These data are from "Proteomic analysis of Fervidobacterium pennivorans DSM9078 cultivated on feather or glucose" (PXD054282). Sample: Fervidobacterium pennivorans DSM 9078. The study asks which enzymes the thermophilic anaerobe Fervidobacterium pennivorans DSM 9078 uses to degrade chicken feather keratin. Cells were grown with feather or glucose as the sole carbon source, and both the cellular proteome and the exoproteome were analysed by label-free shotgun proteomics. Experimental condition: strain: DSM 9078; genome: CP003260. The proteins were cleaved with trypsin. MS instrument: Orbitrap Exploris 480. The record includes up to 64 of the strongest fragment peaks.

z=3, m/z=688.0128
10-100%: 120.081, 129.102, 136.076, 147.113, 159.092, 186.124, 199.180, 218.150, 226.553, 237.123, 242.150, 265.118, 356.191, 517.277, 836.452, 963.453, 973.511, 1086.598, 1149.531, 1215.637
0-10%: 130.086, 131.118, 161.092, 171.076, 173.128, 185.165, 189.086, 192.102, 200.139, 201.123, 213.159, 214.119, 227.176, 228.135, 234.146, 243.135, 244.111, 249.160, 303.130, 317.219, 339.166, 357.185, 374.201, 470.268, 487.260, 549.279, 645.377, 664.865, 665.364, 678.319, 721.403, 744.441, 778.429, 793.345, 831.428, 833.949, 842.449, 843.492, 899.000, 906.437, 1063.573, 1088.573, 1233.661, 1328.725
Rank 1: STNVYTYFNEVVKPWSK 99%
Theoretical neutral mass: 2061.0207 Da
Precursor error: -2.0 ppm
Explained intensity: 29%
Taxon: Fervidobacterium pennivorans
Observed mass: 2061.017 Da
Peak assignments:
- 147.113: y1
- 234.146: y2
- 517.277: y4
- 645.377: y5
- 744.441: y6
- 1086.598: y9
- 1233.661: y10
- 189.086: b2
- 303.130: b3
- 129.102: y1-18
- 130.086: y1-17
- 1215.637: y10-18
- 171.076: b2-18
- 906.437: b15-17(2+)
- 161.092: a2
- 120.081: imm(F)
- 136.076: imm(Y)
- 159.092: imm(W)
Probably co-isolated: TYLQNLLEIHGYAVEVAK (3+), giving y2 218.150, b2 265.118, y3 317.219, y8 836.452, y9 973.511, y12 1328.725